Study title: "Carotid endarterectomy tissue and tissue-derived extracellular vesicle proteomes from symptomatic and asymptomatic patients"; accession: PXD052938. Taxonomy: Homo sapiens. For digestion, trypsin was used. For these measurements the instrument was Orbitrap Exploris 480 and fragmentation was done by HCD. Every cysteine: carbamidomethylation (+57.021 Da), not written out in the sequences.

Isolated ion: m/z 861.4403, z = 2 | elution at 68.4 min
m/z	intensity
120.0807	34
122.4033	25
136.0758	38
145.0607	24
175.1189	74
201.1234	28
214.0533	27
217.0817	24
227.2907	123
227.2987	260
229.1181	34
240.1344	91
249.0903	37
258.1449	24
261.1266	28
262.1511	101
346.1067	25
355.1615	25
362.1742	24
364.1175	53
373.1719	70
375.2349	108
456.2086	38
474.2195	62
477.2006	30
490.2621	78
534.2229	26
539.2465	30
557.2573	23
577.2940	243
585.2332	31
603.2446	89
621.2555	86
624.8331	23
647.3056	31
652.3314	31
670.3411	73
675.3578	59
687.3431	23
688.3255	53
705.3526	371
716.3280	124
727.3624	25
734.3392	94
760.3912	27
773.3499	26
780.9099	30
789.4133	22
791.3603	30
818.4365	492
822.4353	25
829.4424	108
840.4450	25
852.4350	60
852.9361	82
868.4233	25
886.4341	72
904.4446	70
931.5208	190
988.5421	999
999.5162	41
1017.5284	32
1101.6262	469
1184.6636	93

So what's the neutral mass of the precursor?
1720.866 Da, the result of (m/z minus 1.00728) times 2.

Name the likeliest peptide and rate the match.
GSLDTM(ox)LGLLQSDLSR
Posterior probability: 0.99

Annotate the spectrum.
b(2) = 145.0607, y(1) = 175.1189, internal SL = 201.1234, internal DT = 217.0817, internal LD = 229.1181, b(3)-H2O = 240.1344, internal TM(ox) = 249.0903, b(3) = 258.1449, internal M(ox)L = 261.1266, y(2) = 262.1511, internal DTM(ox)-H2O = 346.1067, b(4)-H2O = 355.1615, internal TM(ox)L = 362.1742, internal DTM(ox) = 364.1175, b(4) = 373.1719, y(3) = 375.2349, b(5)-H2O = 456.2086, b(5) = 474.2195, internal LDTM(ox) = 477.2006, y(4) = 490.2621, b(6)-CH4SO = 557.2573, y(5) = 577.2940, b(6)-H2O = 603.2446, b(6) = 621.2555, y(11)++ = 624.8331, b(7)-CH4SO = 670.3411, y(12)++ = 675.3578, y(6)-H2O = 687.3431, y(6)-NH3 = 688.3255, y(6) = 705.3526, b(7)-H2O = 716.3280, b(8)-CH4SO = 727.3624, b(7) = 734.3392, b(8)-H2O = 773.3499, y(14)++ = 789.4133, b(8) = 791.3603, y(7) = 818.4365, precursor-CH4SO++ = 829.4424, b(9)-CH4SO = 840.4450, precursor-H2O++ = 852.4350, precursor-H2O++ 13C = 852.9361, b(9)-H2O = 886.4341, b(9) = 904.4446, y(8) = 931.5208, y(9) = 988.5421, b(10)-H2O = 999.5162, b(10) = 1017.5284, y(10) = 1101.6262, y(11)-CH4SO = 1184.6636

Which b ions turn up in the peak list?
b2, b3, b4, b5, b6, b7, b8, b9 and b10.

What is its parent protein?
Transforming growth factor beta-1-induced transcript 1 protein (TGFB1I1, O43294), residues 202 to 217.

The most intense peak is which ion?
The ion y(9) accounts for m/z 988.5421: the last 9 residues (GLLQSDLSR), charge 1+.